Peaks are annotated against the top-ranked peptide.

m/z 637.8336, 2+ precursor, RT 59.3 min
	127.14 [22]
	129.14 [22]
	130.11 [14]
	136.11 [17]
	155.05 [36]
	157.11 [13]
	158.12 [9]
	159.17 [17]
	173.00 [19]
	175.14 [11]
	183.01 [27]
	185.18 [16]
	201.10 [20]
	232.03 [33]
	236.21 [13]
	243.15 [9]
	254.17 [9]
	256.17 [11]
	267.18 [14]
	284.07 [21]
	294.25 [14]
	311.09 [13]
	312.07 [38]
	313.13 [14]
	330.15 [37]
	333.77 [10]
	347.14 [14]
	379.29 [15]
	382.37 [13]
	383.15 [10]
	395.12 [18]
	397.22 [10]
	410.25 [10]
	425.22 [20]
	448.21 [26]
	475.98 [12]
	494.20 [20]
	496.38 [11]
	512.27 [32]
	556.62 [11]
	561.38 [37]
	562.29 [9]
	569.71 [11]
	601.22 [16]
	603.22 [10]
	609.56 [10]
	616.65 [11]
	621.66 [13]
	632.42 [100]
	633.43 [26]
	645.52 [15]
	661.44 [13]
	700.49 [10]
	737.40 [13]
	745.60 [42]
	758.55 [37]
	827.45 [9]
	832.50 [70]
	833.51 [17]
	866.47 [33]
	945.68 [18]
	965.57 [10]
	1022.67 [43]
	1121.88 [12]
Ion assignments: 175.14 -> y1 +R, 232.03 -> y2 +G, 347.14 -> y3 +D, 448.21 -> y4 +T, 561.38 -> y5 +L, 632.42 -> y6 +A, 745.60 -> y7 +I, 832.50 -> y8 +S, 945.68 -> y9 +L, 201.10 -> b2 +EA, 330.15 -> b3 +E, 827.45 -> b8, 157.11 -> y1-H2O, 312.07 -> b3-H2O, 425.22 -> b4-H2O, 512.27 -> b5-H2O, 562.29 -> y5 isotope, 633.43 -> y6 isotope, 833.51 -> y8 isotope
Peptide call: EAELSIALTDGR (prob. 99%)
PTMs: none
Error: +1.0 ppm
Neutral mass: 1273.653 Da
Order taken from the database: E1-A2

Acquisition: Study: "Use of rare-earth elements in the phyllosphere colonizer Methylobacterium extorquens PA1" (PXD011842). Species: Methylorubrum extorquens PA1. Recorded for this sample: strain: PA1; material: bacterial cells. Proteins were cut into peptides with trypsin. Fragmentation: HCD; instrument: Orbitrap Fusion. Low-resolution MS/MS; allow 0.5 m/z on fragment masses.